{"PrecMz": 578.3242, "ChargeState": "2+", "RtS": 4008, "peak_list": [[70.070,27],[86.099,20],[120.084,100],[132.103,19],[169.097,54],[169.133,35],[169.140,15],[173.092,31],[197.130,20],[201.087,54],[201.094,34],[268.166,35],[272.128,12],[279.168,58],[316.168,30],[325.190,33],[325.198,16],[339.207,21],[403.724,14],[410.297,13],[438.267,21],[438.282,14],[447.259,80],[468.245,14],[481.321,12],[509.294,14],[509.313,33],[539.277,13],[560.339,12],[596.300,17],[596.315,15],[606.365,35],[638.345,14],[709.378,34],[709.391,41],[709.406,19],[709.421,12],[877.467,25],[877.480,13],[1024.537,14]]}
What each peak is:
y1 +L	132.103
y2 +F	279.168
y4 +PA	447.259
y5 +L	560.339
b2 +AE	201.087
b3 +A	272.128
b5 +PV	468.245
b6 +A	539.277
b7 +G	596.300
b8 +L	709.391
b10 +PA	877.480
b11 +F	1024.537
a2	173.092
int. APV	268.166
int. PVAGL	438.267
L/I immonium	86.099
Putative peptide: AEAPVAGLPAFL (prob. 0.99)
Mods: none | Formula: C55H86N12O15 | Calculated mass: 1154.6336 Da | Share of listed intensity explained: 42% | Bonds covered: 8 of 11 | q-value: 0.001 | From protein: Transmembrane protein 187 (TMEM187, Q14656) | Protein positions: 41-52 | Measured neutral mass: 1154.634 Da

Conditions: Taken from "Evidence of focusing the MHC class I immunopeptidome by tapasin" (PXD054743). The sample was sourced from Homo sapiens. The study asks whether the peptide-editing chaperone tapasin focuses the MHC class I peptide repertoire toward high-affinity ligands. MHC class I peptides were eluted from 721.220 cells engineered to express tapasin and one of three closely related allomorphs: HLA-B*44:02 (tapasin dependent), HLA-B*44:05 (tapasin independent) or HLA-B*44:05 W147A (tapasin dependent). The peptides of each line were fractionated into pools and analysed by mass spectrometry. Non-denaturing cell lysis, MHC class I immunoaffinity purification with pan-HLA class I antibody W6/32, acid elution of peptides, fractionation into 9 peptide pools per line; DDA on a SCIEX TripleTOF 5600+. Conditions of this sample: strain: LCL 721.220; material: B-lymphoblast cell line; genotype: HLA-B*44:05 with tapasin; extract: MHC class I immunoaffinity purified peptides, acid eluted; fraction: 6. The peptides went into the measurement without being digested by a protease. Acquisition instrument: TripleTOF 5600.